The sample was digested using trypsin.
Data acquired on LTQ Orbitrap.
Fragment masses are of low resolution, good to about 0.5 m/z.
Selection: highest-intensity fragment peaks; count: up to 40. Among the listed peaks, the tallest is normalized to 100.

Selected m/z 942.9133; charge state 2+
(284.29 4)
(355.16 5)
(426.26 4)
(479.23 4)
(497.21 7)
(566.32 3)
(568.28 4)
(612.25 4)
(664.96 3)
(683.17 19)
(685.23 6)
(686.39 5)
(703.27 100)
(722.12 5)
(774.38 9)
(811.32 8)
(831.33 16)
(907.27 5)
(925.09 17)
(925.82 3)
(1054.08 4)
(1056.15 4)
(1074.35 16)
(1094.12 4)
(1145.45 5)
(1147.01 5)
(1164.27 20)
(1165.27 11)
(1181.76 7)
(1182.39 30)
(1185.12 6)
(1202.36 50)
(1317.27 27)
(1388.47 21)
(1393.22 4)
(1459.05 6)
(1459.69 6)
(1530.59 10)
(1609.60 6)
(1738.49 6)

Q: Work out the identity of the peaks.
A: {"355.16": "b4", "426.26": "b5", "479.23": "b6-18", "497.21": "b6", "568.28": "b7", "683.17": "b8", "685.23": "y6-18", "703.27": "y6", "722.12": "b9-18", "774.38": "y7", "811.32": "b10", "831.33": "y8", "907.27": "y19^2", "1074.35": "y10", "1145.45": "y11", "1182.39": "b14", "1202.36": "y12", "1388.47": "y14", "1459.69": "y15", "1530.59": "y16", "1609.60": "b18"}

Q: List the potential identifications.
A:
1. APADAAADGAENGAPNSEEK (99%)

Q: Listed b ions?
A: b4, b5, b6, b7, b8, b10, b14 and b18.